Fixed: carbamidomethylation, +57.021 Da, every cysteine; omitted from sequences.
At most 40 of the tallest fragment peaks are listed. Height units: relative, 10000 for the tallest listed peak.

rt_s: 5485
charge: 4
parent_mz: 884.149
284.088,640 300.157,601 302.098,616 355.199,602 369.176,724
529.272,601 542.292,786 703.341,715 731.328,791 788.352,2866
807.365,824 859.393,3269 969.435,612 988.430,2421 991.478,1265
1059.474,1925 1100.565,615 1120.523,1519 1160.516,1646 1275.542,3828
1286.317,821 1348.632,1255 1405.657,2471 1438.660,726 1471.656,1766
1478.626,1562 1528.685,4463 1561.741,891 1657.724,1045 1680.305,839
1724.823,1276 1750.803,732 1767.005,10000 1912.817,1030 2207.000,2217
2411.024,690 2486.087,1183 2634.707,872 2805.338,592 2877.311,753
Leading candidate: AVEGDGEPAAEHSDVLAEVEGPVDTAEAGSDSHTGK - highly likely
Modifications: none
Calculated mass: 3532.5714 Da
Backbone bonds with an ion: 13 of 35
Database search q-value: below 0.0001
Protein: A-kinase anchor protein 8 (Akap8, Q63014)
Fragment matches: y5 529.272, y7 731.328, y8 788.352, y9 859.393, y10 988.430, y11 1059.474, y12 1160.516, y13 1275.542, y15 1471.656, y16 1528.685, y17 1657.724, y29^2 1438.660, b3 300.157, internal EGD-H2O 284.088, internal EGD 302.098, internal EPAA 369.176

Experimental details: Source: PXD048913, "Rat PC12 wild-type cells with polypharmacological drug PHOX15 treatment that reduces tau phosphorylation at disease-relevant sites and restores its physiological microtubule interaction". The biological source of the sample is Rattus norvegicus. The proteins were cleaved with trypsin. Which instrument? Q Exactive.